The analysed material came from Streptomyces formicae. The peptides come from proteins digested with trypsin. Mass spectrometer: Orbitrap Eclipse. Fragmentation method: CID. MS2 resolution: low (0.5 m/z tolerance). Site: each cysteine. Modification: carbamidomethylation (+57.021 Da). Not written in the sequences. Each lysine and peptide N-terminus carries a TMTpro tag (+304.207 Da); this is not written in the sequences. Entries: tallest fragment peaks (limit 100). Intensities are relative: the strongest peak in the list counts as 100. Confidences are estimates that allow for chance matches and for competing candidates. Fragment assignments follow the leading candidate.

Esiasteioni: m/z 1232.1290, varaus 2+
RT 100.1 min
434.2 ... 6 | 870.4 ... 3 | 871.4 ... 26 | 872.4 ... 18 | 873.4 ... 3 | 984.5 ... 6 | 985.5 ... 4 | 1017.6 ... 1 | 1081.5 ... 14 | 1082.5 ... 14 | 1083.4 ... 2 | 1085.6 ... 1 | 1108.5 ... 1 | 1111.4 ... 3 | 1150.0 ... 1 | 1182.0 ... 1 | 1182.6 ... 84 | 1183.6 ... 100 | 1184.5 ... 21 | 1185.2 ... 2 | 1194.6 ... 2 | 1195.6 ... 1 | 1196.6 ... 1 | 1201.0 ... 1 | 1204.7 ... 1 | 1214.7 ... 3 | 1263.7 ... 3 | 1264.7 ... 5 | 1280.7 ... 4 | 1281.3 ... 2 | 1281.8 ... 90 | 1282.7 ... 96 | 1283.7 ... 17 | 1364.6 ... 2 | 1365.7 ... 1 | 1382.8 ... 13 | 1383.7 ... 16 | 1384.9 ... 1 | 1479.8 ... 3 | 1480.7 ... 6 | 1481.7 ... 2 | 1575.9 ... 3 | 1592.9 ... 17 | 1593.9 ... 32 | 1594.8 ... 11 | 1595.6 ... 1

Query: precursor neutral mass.
2462.243 Da, which is the difference m/z − 1.00728 multiplied by 2.

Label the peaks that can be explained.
{"871.4": "y7", "1182.6": "y10", "1593.9": "y14", "434.2": "b1", "870.4": "b5", "1592.9": "b12", "1264.7": "b9-NH3", "1081.5": "y9 or b7", "1281.8": "b9 or y11", "1382.8": "b10 or y12", "872.4": "y7 isotope", "1594.8": "y14 isotope"}

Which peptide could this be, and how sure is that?
EPPLENPTVTPIPGDLCYF 99%

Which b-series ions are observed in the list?
b1, b5 and b12.

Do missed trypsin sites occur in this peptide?
None.